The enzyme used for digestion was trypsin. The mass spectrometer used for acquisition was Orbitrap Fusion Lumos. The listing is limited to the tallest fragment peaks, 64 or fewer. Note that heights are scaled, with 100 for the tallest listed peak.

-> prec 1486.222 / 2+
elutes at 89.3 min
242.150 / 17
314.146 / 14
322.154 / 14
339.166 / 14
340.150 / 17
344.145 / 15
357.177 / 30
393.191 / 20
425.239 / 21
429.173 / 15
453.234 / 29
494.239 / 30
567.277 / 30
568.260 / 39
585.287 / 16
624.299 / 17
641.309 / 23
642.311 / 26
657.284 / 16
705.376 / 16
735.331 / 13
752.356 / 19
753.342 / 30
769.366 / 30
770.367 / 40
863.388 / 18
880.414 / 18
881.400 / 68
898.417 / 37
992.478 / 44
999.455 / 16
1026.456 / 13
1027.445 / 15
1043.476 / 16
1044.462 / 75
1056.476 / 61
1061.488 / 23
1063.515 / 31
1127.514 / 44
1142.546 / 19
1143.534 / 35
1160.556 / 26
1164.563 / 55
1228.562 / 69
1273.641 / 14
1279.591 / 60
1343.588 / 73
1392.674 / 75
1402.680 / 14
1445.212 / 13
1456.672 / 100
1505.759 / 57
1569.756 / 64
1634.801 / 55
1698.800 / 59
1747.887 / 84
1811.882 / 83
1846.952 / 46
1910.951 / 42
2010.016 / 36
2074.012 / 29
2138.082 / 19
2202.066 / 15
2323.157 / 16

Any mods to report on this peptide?
Yes, it has oxidation on M25.

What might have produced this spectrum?
1. QLDLDGQQYVLEILDTAGTEQFTAM[Oxidation]R	high, 99%

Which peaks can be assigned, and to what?
- y2 +M[Oxidation]R, 322.15
- y3 +A, 393.19
- y4 +T, 494.24
- y5 +F, 641.31
- y6 +Q, 769.37
- y8 +TE, 999.46
- y9 +G, 1056.48
- y10 +A, 1127.51
- y11 +T, 1228.56
- y12 +D, 1343.59
- y13 +L, 1456.67
- y14 +I, 1569.76
- y15 +E, 1698.80
- y16 +L, 1811.88
- y17 +V, 1910.95
- y19 +QY, 2202.07
- b2 +QL, 242.15
- b3 +D, 357.18
- b5 +LD, 585.29
- b6 +G, 642.31
- b7 +Q, 770.37
- b8 +Q, 898.42
- b9 +Y, 1061.49
- b10 +V, 1160.56
- b11 +L, 1273.64
- b12 +E, 1402.68
- y9-CH4SO, 992.48
- y10-CH4SO, 1063.52
- y11-CH4SO, 1164.56
- y12-CH4SO, 1279.59
- y13-CH4SO, 1392.67
- y14-CH4SO, 1505.76
- y15-CH4SO, 1634.80
- y16-CH4SO, 1747.89
- y17-CH4SO, 1846.95
- y18-CH4SO, 2010.02
- y19-CH4SO, 2138.08
- y21-CH4SO, 2323.16
- b3-H2O, 339.17
- b3-NH3, 340.15
- b4-NH3, 453.23
- b5-H2O, 567.28
- b5-NH3, 568.26
- b6-H2O, 624.30
- b7-H2O, 752.36
- b7-NH3, 753.34
- b8-H2O, 880.41
- b8-NH3, 881.40
- b9-H2O, 1043.48
- b9-NH3, 1044.46
- b10-H2O, 1142.55
- b10-NH3, 1143.53
- int GQQ, 314.15
- int DLD, 344.15
- int DGQQ, 429.17

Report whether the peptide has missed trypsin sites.
The peptide contains none.

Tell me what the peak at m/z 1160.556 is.
That peak, m/z 1160.556, is b10: the first 10 residues (QLDLDGQQYV), charge 1+.